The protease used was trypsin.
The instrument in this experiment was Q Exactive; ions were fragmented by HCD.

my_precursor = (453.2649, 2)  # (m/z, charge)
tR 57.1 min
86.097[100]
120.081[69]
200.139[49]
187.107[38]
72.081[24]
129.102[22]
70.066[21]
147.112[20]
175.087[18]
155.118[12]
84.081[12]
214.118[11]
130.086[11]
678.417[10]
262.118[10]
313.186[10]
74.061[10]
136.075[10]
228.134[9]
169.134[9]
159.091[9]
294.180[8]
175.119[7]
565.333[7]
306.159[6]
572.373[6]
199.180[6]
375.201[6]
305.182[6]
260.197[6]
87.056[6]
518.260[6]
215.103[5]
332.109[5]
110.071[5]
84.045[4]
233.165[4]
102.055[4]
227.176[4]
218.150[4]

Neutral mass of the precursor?
904.515 Da, found by subtracting 1.00728 from the m/z and multiplying the difference by 2.

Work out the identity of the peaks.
[(86.097, "L/I immonium"), (120.081, "F immonium"), (72.081, "V immonium"), (129.102, "y1-H2O"), (147.112, "y1"), (84.081, "K-NH3 immonium"), (214.118, "int. VN"), (130.086, "y1-NH3"), (313.186, "int. VNV"), (159.091, "W immonium"), (306.159, "a2"), (572.373, "y5"), (260.197, "y2"), (87.056, "N immonium")]

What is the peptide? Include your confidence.
FWVNVIK [very likely, 95%]

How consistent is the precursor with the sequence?
m/z (calc) = 453.2658; error = -2.0 ppm.